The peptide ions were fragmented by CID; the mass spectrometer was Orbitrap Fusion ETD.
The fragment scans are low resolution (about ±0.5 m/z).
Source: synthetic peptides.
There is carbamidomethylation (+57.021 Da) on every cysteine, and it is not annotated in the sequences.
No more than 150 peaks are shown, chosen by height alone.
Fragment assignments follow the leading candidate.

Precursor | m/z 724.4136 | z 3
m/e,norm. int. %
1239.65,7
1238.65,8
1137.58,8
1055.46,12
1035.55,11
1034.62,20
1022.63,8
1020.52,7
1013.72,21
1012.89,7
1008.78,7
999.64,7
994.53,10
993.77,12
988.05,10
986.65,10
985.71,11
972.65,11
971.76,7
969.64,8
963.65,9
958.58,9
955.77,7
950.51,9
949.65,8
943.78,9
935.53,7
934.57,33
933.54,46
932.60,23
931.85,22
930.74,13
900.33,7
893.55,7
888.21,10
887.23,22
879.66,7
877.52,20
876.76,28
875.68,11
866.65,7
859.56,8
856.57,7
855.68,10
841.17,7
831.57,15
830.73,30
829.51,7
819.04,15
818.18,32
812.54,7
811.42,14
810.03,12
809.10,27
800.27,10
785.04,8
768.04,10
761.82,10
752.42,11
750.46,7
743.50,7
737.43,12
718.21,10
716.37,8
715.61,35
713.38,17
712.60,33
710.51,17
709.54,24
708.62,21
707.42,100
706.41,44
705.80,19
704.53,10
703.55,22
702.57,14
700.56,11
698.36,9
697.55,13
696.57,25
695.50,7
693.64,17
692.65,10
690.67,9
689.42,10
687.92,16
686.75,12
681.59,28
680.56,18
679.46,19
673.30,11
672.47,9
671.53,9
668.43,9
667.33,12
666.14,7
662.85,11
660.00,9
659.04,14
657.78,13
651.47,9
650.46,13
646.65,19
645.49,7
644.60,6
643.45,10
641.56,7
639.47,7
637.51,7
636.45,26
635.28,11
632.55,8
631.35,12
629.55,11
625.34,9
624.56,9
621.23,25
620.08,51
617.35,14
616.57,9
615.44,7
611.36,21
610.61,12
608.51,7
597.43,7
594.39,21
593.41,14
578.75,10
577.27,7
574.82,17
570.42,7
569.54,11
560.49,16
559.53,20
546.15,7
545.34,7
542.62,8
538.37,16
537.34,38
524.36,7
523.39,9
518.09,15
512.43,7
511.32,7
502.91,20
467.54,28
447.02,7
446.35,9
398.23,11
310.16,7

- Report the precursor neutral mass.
  A neutral mass of 2170.219 Da follows from (m/z − 1.00728) × 3.

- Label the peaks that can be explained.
  y(5) at 537.34, y(6) at 650.46, y(7) at 737.43, y(9) at 933.54, y(10) at 1034.62, y(10)(2+) at 518.09, b(6) at 679.46, b(10) at 1137.58, b(10)(2+) at 569.54, b(11) at 1238.65, b(11)(2+) at 620.08, b(15)(2+) at 818.18, b(16)(2+) at 866.65, b(18)(2+) at 963.65, y(5) iso1 at 538.37, y(9) iso1 at 934.57, y(10) iso1 at 1035.55, b(11) iso1 at 1239.65

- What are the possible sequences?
  QHLSNVLMTLTPVSLPPPVK - secure

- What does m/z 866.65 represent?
  At m/z 866.65 the ion is b(16)(2+), which denotes the first 16 residues (QHLSNVLMTLTPVSLP), charge 2+.

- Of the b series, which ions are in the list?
  b6, b10, b11, b15, b16 and b18.

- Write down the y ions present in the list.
  y5, y6, y7, y9 and y10.